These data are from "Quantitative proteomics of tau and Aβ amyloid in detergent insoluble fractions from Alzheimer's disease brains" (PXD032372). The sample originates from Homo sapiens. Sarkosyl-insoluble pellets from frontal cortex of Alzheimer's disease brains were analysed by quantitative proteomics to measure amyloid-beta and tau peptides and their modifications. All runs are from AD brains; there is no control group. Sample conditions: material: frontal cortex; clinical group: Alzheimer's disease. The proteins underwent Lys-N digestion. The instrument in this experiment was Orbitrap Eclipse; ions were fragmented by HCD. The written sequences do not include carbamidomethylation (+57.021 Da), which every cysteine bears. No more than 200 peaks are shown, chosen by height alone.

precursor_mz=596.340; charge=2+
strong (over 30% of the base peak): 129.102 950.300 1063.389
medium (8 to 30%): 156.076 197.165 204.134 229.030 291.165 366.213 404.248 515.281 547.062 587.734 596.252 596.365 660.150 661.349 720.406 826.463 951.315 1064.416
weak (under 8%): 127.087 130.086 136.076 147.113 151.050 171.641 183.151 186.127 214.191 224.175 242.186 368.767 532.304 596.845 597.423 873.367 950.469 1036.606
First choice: KLTEPASVPIH
Match confidence: 0.90
Modifications: none; Chemical formula: C54H90N14O16; Matched intensity: 18%; Protein's organism: Homo sapiens; Neutral mass: 1190.665 Da; Order not shown by the fragments: K1-L2, T3-E4, P5-V8, P9-I10
Matched peaks:
  156.076 y1
  214.191 a2
  224.175 b2-H2O
  242.186 b2
  366.213 y3
  720.406 y7
  826.463 b8
  1036.606 b10